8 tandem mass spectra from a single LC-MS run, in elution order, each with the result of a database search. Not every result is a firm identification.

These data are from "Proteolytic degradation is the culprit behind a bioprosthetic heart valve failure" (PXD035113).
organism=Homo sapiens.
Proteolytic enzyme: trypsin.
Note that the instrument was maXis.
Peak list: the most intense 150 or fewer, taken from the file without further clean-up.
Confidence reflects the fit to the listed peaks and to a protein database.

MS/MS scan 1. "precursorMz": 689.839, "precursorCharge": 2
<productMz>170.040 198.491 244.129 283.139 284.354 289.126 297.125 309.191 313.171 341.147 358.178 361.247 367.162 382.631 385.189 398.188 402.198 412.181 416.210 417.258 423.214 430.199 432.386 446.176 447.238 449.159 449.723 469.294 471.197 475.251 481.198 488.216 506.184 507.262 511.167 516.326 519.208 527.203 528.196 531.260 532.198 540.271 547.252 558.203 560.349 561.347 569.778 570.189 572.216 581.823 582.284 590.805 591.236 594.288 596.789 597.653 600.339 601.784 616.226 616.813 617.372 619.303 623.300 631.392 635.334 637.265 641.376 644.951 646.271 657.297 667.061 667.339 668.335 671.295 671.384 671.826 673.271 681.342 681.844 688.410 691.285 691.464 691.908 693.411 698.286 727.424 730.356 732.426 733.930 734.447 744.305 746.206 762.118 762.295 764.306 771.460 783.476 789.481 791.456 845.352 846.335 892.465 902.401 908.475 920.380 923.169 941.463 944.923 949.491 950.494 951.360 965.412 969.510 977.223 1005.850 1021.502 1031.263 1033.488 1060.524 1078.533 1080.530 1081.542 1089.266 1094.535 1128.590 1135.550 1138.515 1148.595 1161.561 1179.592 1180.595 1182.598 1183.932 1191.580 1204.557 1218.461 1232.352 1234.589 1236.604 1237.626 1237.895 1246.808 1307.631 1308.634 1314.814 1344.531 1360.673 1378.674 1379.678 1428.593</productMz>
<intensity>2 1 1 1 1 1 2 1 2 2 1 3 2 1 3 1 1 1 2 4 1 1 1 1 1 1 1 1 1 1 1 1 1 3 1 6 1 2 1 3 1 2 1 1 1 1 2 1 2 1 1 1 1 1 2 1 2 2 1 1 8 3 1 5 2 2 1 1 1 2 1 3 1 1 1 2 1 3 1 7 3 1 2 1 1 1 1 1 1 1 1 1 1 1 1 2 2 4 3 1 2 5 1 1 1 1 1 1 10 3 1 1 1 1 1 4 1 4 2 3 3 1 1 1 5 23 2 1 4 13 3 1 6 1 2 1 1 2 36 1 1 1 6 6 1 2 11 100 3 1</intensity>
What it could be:
1. AATGEC(cam)TATVGK(cam)R, more likely than not, 70%
Fragment matches: {"417.258": "y(3) +GK(cam)R", "516.326": "y(4) +V", "617.372": "y(5) +T", "949.491": "y(8) +C(cam)TA", "475.251": "y(8)^2", "1078.533": "y(9) +E", "1135.550": "y(10) +G", "1236.604": "y(11) +T", "1307.631": "y(12) +A", "244.129": "b(3) +AAT", "430.199": "b(5) +GE", "762.295": "b(8) +C(cam)TA", "1204.557": "b(12)", "600.339": "y(5)-NH3", "671.384": "y(6)-NH3", "771.460": "y(7)-H2O", "1060.524": "y(9)-H2O", "531.260": "y(9)-NH3^2", "283.139": "b(4)-H2O", "412.181": "b(5)-H2O", "572.216": "b(6)-H2O", "673.271": "b(7)-H2O", "744.305": "b(8)-H2O", "845.352": "b(9)-H2O", "402.198": "a(5)", "1378.674": "prec", "950.494": "y(8)+i", "1308.634": "y(12)+i", "1379.678": "prec+i"}

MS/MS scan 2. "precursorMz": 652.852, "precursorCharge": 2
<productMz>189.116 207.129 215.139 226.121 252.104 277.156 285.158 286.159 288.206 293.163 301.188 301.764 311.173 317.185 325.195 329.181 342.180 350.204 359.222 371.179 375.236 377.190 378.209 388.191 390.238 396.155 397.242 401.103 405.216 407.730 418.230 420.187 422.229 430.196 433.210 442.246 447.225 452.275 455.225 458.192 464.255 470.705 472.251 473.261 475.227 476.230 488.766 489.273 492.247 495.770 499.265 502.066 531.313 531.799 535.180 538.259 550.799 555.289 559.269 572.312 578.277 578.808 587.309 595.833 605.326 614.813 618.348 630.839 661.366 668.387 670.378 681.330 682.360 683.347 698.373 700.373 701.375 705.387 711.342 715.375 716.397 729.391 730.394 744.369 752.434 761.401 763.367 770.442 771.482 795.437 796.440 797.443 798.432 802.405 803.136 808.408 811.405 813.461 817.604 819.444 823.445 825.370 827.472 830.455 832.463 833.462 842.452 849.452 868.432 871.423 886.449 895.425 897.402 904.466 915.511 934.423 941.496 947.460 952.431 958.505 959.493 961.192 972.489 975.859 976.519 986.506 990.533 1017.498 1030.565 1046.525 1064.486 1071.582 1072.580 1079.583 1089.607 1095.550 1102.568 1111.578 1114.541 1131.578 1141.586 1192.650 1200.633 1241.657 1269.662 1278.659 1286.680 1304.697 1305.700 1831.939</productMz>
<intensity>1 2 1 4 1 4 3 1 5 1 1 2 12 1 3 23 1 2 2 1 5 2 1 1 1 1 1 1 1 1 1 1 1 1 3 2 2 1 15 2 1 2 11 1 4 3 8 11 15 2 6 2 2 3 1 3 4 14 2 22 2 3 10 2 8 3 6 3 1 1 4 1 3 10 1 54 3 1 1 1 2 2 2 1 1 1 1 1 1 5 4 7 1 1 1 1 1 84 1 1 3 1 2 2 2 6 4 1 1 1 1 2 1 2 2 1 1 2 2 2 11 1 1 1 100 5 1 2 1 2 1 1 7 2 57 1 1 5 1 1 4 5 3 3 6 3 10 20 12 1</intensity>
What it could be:
1. NTLYLQT(-h2o)NSLR, highly likely, 90%
Elemental formula: C57H93N17O18; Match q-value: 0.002
Fragment matches: {"288.206": "y(2) +LR", "375.236": "y(3) +S", "489.273": "y(4) +N", "572.312": "y(5) +T(-h2o)", "700.373": "y(6) +Q", "813.461": "y(7) +L", "976.519": "y(8) +Y", "488.766": "y(8)^2", "1089.607": "y(9) +L", "595.833": "y(10)^2 +T", "329.181": "b(3) +NTL", "492.247": "b(4) +Y", "605.326": "b(5) +L", "1017.498": "b(9)", "472.251": "y(4)-NH3", "555.289": "y(5)-NH3", "682.360": "y(6)-H2O", "683.347": "y(6)-NH3", "342.180": "y(6)-NH3^2", "795.437": "y(7)-H2O", "958.505": "y(8)-H2O", "959.493": "y(8)-NH3", "1071.582": "y(9)-H2O", "1072.580": "y(9)-NH3", "311.173": "b(3)-H2O", "475.227": "b(4)-NH3", "587.309": "b(5)-H2O", "715.375": "b(6)-H2O", "301.188": "a(3)", "1304.697": "prec", "215.139": "int. TL", "277.156": "int. LY", "390.238": "int. LYL", "405.216": "int. YLQ", "476.230": "b(4)-NH3+i", "701.375": "y(6)+i", "796.440": "y(7)-H2O+i", "1305.700": "prec+i"}

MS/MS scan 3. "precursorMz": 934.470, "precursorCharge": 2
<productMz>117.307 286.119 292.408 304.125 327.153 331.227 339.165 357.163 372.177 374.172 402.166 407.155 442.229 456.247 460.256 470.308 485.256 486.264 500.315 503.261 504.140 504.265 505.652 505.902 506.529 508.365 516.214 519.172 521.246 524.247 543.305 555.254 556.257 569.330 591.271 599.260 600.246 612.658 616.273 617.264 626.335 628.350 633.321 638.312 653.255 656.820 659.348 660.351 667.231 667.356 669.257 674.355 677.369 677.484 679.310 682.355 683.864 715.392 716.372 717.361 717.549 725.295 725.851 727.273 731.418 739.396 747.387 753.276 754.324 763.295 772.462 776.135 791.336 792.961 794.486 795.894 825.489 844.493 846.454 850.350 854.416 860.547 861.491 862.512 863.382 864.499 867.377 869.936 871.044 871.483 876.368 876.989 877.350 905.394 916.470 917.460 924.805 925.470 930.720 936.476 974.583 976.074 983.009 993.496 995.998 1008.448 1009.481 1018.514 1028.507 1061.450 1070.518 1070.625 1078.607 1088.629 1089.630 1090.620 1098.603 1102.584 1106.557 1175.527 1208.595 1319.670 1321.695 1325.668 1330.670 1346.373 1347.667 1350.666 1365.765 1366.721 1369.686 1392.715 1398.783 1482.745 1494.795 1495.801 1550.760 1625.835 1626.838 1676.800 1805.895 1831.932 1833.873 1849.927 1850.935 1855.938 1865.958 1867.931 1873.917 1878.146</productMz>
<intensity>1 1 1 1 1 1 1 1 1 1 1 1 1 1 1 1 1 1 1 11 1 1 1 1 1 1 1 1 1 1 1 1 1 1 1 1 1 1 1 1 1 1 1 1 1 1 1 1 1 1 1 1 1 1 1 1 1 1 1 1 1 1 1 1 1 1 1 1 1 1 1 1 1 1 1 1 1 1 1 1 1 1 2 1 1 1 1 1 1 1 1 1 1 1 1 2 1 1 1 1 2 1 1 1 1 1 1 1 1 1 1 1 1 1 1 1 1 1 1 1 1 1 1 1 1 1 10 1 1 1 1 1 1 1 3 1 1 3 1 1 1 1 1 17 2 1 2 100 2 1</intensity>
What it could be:
1. EIMENYNIALRW(ox)TAK, less likely, 35%
Fragment matches: {"677.369": "y(5)", "861.491": "y(7) +AL", "974.583": "y(8) +I", "1088.629": "y(9) +N", "626.335": "y(10)^2 +Y", "1494.795": "y(12) +EN", "1625.835": "y(13) +M", "869.936": "y(14)^2 +I", "374.172": "b(3) +EIM", "617.264": "b(5) +EN", "1347.667": "b(11)", "503.261": "y(4)-H2O", "772.462": "y(6)-H2O", "1070.625": "y(9)-H2O", "674.355": "y(11)-H2O^2", "599.260": "b(5)-H2O", "763.295": "b(6)-NH3", "876.368": "b(7)-H2O", "877.350": "b(7)-NH3", "1061.450": "b(9)-NH3", "1330.670": "b(11)-NH3", "1319.670": "a(11)", "925.470": "prec-H2O^2", "1867.931": "prec", "407.155": "int. ENY", "543.305": "int. ALRW(ox)", "504.265": "y(4)-H2O+i", "1495.801": "y(12)+i", "1626.838": "y(13)+i"}

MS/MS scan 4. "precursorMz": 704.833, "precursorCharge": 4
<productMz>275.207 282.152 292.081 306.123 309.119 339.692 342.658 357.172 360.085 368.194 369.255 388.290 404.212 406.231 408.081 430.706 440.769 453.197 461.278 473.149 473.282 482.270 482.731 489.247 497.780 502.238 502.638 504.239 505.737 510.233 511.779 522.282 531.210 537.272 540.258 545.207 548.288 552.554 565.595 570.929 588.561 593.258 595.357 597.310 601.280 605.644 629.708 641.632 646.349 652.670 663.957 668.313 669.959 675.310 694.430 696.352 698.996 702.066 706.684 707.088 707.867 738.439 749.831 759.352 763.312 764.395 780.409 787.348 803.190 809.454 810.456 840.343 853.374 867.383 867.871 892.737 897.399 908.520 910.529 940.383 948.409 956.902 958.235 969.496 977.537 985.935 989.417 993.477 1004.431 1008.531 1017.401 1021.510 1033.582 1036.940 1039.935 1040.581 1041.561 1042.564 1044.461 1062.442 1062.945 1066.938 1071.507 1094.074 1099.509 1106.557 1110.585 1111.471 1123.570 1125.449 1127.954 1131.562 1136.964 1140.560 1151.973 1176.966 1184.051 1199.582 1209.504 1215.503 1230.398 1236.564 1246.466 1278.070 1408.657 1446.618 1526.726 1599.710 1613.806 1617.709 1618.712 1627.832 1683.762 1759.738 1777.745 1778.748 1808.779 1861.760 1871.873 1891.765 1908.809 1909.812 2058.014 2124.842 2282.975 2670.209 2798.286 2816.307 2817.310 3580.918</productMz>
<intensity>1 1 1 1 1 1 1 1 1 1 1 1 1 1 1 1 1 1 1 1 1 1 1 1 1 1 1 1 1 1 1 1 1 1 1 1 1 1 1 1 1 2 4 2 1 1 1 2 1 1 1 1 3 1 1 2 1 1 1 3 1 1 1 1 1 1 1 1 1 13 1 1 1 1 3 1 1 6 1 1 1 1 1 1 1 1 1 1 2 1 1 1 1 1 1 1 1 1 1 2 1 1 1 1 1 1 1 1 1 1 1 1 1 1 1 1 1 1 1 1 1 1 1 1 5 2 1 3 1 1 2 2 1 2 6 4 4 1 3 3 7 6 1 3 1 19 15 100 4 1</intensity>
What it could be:
1. LVRPEVDVMC(cam)TAFHDNEETFLKK + a potassium ion in place of a proton (+37.956 Da) (site open), about even, 40%
Fragment matches: {"275.207": "y(2) +KK", "388.290": "y(3) +L", "1008.531": "y(8)", "1617.709": "y(13)", "1777.745": "y(14) +C(cam)", "593.258": "y(14)^3", "1908.809": "y(15) +M", "1004.431": "y(16)^2 +V", "669.959": "y(16)^3", "1111.471": "y(18)^2 +VD", "369.255": "b(3) +LVR", "595.357": "b(5) +PE", "694.430": "b(6) +V", "809.454": "b(7) +D", "908.520": "b(8) +V", "1199.582": "b(10) +MC(cam)", "1808.779": "b(15)", "2670.209": "b(22)", "749.831": "y(12)-H2O^2", "1599.710": "y(13)-H2O", "1759.738": "y(14)-H2O", "1891.765": "y(15)-NH3", "511.779": "b(9)-NH3^2", "1408.657": "prec^2", "2816.307": "prec", "482.270": "int. VRPE", "810.456": "b(7)+i", "1618.712": "y(13)+i", "1778.748": "y(14)+i", "1909.812": "y(15)+i", "2817.310": "prec+i"}

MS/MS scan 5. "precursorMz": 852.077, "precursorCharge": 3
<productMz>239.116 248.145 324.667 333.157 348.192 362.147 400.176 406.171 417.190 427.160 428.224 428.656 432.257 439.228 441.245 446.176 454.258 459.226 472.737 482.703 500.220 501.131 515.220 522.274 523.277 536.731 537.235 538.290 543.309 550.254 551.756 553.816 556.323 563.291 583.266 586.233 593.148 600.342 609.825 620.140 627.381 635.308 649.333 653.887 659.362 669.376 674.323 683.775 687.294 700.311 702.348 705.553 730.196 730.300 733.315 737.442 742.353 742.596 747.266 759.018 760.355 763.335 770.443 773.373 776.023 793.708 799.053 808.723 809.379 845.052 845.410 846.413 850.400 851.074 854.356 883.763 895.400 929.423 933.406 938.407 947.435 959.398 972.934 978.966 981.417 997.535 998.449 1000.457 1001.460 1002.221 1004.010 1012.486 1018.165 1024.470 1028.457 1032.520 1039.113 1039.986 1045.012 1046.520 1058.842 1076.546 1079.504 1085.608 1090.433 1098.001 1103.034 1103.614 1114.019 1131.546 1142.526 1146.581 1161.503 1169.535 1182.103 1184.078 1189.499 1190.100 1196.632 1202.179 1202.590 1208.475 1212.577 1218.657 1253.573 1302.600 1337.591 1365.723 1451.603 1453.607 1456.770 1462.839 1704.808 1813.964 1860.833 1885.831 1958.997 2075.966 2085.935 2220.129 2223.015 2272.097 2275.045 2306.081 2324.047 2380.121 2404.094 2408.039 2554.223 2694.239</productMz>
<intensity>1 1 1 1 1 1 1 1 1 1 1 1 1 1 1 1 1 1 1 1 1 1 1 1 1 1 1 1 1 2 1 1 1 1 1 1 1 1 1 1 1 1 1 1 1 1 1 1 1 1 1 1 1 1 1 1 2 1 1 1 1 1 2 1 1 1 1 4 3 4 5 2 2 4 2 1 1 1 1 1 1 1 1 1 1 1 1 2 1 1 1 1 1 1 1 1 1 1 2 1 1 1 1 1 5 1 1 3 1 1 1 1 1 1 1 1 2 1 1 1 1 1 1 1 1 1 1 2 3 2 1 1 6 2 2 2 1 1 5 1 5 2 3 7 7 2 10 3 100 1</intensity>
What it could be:
1. SC(cam)RPNDVTC(cam)VFDPVHTISHTVI, highly likely, 90%
Elemental formula: C109H172N32O35S2; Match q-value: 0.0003
Fragment matches: {"770.443": "y(7)", "454.258": "y(8)^2 +H", "1103.614": "y(10) +PV", "1218.657": "y(11) +D", "609.825": "y(11)^2", "1365.723": "y(12) +F", "730.300": "b(6)", "1090.433": "b(9) +VTC(cam)", "1189.499": "b(10) +V", "1451.603": "b(12) +FD", "1885.831": "b(16)", "2085.935": "b(18) +IS", "2223.015": "b(19) +H", "2324.047": "b(20) +T", "538.290": "y(5)-H2O", "1085.608": "y(10)-H2O", "543.309": "y(10)-H2O^2", "406.171": "b(7)-H2O^2", "2306.081": "b(20)-H2O", "2554.223": "prec"}

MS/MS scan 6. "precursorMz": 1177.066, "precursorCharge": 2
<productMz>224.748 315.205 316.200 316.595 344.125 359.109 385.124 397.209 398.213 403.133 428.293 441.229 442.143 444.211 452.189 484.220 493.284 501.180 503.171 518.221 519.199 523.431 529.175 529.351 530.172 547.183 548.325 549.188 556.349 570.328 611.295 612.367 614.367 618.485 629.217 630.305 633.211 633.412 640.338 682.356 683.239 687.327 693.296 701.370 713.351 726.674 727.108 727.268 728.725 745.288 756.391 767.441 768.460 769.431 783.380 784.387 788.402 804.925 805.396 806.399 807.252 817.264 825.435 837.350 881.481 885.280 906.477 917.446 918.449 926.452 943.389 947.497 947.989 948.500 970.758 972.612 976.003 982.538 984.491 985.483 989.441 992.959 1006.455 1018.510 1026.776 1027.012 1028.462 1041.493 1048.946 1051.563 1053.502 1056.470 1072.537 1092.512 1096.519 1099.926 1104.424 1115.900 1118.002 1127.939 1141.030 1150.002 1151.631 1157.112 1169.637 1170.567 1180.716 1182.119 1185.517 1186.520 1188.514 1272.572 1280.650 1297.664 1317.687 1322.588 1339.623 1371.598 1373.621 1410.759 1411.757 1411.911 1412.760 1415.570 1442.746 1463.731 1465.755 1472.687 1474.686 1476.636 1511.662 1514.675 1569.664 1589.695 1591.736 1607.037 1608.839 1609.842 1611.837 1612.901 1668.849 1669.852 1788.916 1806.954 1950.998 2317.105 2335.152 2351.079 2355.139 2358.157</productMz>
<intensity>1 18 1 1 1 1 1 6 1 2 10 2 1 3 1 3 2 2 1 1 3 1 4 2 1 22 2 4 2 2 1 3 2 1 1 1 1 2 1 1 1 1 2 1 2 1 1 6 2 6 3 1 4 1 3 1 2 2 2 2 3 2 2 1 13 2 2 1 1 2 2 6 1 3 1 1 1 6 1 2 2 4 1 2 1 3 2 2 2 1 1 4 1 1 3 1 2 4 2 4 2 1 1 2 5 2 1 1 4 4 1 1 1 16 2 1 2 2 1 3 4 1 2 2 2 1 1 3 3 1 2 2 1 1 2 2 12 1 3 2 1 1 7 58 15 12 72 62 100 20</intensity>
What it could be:
1. C(pyrocam)SATGSPTPTLEWTGGPGGQLPAK, more likely than not, 70%
Fragment matches: {"315.205": "y(3) +PAK", "428.293": "y(4) +L", "556.349": "y(5) +Q", "767.441": "y(8) +PGG", "881.481": "y(10) +GG", "982.538": "y(11) +T", "1297.664": "y(13) +EW", "1410.759": "y(14) +L", "756.391": "y(15)^2 +T", "1608.839": "y(16) +P", "804.925": "y(16)^2", "1806.954": "y(18) +PT", "947.497": "y(19)^2 +S", "1950.998": "y(20) +G", "976.003": "y(20)^2", "403.133": "b(4)", "547.183": "b(6) +GS", "745.288": "b(8) +PT", "943.389": "b(10) +PT", "1056.470": "b(11) +L", "1185.517": "b(12) +E", "1371.598": "b(13) +W", "1280.650": "y(13)-NH3", "640.338": "y(13)-H2O^2", "1788.916": "y(18)-H2O", "385.124": "b(4)-H2O", "442.143": "b(5)-H2O", "529.175": "b(6)-H2O", "727.268": "b(8)-H2O", "1511.662": "b(15)-H2O", "397.209": "int. PTPT", "398.213": "int. PTPT+i", "1186.520": "b(12)+i", "1411.757": "y(14)+i", "1412.760": "y(14)+2i", "1609.842": "y(16)+i"}

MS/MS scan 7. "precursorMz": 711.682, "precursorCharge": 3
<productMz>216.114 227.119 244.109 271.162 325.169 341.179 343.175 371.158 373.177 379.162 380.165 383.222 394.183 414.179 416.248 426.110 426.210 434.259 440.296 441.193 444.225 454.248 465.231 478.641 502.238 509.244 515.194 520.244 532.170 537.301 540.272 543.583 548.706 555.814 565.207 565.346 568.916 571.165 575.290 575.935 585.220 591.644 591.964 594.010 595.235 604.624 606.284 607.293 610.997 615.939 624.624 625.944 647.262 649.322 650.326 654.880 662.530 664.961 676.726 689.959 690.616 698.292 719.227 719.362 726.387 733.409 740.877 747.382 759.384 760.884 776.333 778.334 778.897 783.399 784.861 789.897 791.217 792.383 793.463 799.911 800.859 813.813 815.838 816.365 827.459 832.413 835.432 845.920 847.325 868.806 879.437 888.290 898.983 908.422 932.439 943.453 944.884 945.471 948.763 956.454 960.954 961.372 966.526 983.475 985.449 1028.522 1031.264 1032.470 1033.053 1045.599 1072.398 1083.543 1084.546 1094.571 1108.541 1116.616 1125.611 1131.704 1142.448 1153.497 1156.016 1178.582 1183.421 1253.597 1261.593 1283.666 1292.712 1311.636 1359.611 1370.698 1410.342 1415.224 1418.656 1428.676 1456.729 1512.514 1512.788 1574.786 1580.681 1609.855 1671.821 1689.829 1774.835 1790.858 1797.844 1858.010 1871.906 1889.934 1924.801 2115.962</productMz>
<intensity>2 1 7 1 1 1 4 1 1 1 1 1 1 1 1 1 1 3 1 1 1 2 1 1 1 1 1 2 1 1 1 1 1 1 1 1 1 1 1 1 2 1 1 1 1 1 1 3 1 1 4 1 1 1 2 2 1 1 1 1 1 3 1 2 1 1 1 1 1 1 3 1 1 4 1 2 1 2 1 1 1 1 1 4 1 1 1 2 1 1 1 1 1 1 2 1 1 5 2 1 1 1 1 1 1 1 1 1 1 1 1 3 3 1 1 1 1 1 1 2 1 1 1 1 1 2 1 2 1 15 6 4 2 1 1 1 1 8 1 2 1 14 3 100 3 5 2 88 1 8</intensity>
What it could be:
1. GWVTDGFSSLKD(cam)YWSTVK, about even, 45%
2. GWVTDGFSSLK(cam)DYWSTVK, less likely, 30%
The site of the modification is ambiguous.
Fragment matches, taking the likeliest candidate: {"434.259": "y(4)", "783.399": "y(6) +YW", "1083.543": "y(8) +KD(cam)", "1283.666": "y(10) +SL", "1370.698": "y(11) +S", "759.384": "y(12)^2 +F", "1574.786": "y(13) +G", "1689.829": "y(14) +D", "1790.858": "y(15) +T", "1889.934": "y(16) +V", "945.471": "y(16)^2", "244.109": "b(2) +GW", "343.175": "b(3) +V", "444.225": "b(4) +T", "1178.582": "b(11)", "416.248": "y(4)-H2O", "778.897": "y(13)-H2O^2", "1671.821": "y(14)-H2O", "1871.906": "y(16)-H2O", "325.169": "b(3)-H2O", "426.210": "b(4)-H2O", "1032.470": "b(10)-H2O", "985.449": "b(17)-NH3^2", "216.114": "a(2)", "379.162": "int. GFSS", "1084.546": "y(8)+i"}

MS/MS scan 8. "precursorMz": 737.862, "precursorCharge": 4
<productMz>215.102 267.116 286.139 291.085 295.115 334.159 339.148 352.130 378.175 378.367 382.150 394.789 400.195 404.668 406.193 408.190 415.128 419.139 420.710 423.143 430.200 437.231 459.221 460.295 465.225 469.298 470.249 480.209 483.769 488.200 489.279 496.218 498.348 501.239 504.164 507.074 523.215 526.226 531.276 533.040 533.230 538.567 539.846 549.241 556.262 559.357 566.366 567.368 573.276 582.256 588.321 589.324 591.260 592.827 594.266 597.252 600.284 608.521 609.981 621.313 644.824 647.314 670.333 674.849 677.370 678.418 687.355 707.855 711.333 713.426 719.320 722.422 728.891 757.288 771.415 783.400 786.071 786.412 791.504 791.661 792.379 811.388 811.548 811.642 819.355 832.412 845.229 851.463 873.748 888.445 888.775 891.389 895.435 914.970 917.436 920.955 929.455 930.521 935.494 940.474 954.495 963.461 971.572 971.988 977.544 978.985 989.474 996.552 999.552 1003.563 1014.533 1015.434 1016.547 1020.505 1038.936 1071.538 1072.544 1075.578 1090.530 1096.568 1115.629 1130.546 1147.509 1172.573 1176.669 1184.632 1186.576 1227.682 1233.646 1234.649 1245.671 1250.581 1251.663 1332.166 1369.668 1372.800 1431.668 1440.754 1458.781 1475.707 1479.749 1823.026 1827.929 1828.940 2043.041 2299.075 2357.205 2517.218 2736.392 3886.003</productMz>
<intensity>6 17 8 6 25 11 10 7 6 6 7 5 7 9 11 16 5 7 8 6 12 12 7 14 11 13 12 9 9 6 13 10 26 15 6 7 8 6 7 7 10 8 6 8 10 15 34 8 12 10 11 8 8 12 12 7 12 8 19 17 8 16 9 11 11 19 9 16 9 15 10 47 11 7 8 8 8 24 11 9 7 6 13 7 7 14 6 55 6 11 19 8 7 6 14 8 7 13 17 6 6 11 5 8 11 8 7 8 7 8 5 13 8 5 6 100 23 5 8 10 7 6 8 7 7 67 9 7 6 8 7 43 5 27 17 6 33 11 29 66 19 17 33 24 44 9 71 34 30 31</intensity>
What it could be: not identified